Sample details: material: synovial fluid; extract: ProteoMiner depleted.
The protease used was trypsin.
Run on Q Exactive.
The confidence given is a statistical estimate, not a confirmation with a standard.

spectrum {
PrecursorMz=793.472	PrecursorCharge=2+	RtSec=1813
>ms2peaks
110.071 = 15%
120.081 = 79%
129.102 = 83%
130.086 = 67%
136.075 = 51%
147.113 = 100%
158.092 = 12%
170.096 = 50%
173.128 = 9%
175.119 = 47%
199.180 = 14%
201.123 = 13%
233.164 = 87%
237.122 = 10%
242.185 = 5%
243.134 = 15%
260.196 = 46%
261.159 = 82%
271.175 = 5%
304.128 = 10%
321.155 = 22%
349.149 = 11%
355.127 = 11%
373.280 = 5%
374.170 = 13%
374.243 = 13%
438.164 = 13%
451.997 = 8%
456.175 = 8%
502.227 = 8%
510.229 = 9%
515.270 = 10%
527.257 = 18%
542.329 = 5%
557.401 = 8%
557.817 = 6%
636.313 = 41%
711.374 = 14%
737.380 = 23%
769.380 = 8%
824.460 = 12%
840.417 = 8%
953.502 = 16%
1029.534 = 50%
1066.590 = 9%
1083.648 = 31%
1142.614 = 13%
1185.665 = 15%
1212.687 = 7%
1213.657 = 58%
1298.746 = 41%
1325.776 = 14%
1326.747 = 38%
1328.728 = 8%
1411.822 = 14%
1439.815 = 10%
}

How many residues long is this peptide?
The peptide is 14 residues long.

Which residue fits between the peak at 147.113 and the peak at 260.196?
That is a gap of 113.083, so it matches leucine or isoleucine (L/I) (residue mass 113.084).

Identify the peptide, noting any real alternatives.
1. LFLEPSRADIALLK 99%

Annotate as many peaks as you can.
y1 (147.113) | y2 (260.196) | y3 (373.280) | y5 (557.401) | y10 (1083.648) | y10++ (542.329) | y11 (1212.687) | y12 (1325.776) | b2 (261.159) | b3 (374.243) | b9 (1029.534) | b9++ (515.270) | b10 (1142.614) | b11 (1213.657) | b12 (1326.747) | b13 (1439.815) | y1-H2O (129.102) | y1-NH3 (130.086) | y2-H2O (242.185) | a2 (233.164) | a11 (1185.665) | a12 (1298.746) | a13 (1411.822) | internal LE (243.134) | internal PSRAD (527.257) | imm(F) (120.081)

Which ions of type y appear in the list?
y1, y2, y3, y5, y10, y11 and y12.

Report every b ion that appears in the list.
b2, b3, b9, b10, b11, b12 and b13.

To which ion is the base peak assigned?
You are looking at y1 at m/z 147.113, which corresponds to the last residue (K), charge 1+.